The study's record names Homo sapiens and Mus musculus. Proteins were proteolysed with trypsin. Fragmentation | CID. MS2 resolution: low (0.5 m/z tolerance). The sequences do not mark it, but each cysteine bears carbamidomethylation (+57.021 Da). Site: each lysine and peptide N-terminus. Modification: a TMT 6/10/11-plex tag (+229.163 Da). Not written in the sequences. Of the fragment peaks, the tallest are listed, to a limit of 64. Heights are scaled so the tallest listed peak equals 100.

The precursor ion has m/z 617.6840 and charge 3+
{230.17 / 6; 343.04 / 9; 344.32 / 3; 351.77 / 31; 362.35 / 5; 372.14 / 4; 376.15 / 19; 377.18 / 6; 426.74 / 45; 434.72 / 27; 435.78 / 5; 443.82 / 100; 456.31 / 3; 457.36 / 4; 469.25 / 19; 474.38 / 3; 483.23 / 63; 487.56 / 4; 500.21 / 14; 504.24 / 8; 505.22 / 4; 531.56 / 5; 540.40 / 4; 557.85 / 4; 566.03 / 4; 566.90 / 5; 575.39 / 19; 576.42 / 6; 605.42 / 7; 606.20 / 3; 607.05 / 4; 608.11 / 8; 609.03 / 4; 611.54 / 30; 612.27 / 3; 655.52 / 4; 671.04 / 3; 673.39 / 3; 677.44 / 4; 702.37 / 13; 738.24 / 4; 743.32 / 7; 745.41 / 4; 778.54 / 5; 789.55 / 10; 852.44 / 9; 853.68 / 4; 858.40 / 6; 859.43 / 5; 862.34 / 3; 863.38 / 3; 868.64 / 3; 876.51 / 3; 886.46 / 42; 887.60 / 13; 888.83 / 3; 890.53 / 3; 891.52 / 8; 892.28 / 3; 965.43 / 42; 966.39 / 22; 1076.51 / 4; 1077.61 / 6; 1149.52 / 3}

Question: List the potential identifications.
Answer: QHEVEIPSPTQK, 99%

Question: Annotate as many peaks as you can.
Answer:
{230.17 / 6 [?]; 343.04 / 9 [?]; 344.32 / 3 [?]; 351.77 / 31 [y4++]; 362.35 / 5 [?]; 372.14 / 4 [?]; 376.15 / 19 [y1]; 377.18 / 6 [y1 iso1]; 426.74 / 45 [b5++]; 434.72 / 27 [y6-H2O++]; 435.78 / 5 [?]; 443.82 / 100 [y6++]; 456.31 / 3 [?]; 457.36 / 4 [?]; 469.25 / 19 [?]; 474.38 / 3 [?]; 483.23 / 63 [b6++]; 487.56 / 4 [?]; 500.21 / 14 [y7++]; 504.24 / 8 [y2]; 505.22 / 4 [?]; 531.56 / 5 [?]; 540.40 / 4 [?]; 557.85 / 4 [?]; 566.03 / 4 [?]; 566.90 / 5 [?]; 575.39 / 19 [b8++]; 576.42 / 6 [?]; 605.42 / 7 [?]; 606.20 / 3 [?]; 607.05 / 4 [?]; 608.11 / 8 [?]; 609.03 / 4 [?]; 611.54 / 30 [precursor-H2O+++]; 612.27 / 3 [?]; 655.52 / 4 [?]; 671.04 / 3 [?]; 673.39 / 3 [?]; 677.44 / 4 [?]; 702.37 / 13 [y4]; 738.24 / 4 [?]; 743.32 / 7 [?]; 745.41 / 4 [?]; 778.54 / 5 [?]; 789.55 / 10 [y5]; 852.44 / 9 [b5]; 853.68 / 4 [?]; 858.40 / 6 [?]; 859.43 / 5 [?]; 862.34 / 3 [?]; 863.38 / 3 [?]; 868.64 / 3 [?]; 876.51 / 3 [?]; 886.46 / 42 [y6]; 887.60 / 13 [y6 iso1]; 888.83 / 3 [?]; 890.53 / 3 [?]; 891.52 / 8 [?]; 892.28 / 3 [?]; 965.43 / 42 [b6]; 966.39 / 22 [b6 iso1]; 1076.51 / 4 [?]; 1077.61 / 6 [?]; 1149.52 / 3 [b8]}

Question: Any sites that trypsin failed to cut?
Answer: No site was missed.

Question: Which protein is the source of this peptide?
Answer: 3',5'-cyclic-AMP phosphodiesterase 4D (PDE4D, Q08499, Homo sapiens), residues 341 to 352 (other genes whose proteins hold it: 1).

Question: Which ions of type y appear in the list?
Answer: y1, y2, y4, y5, y6 and y7.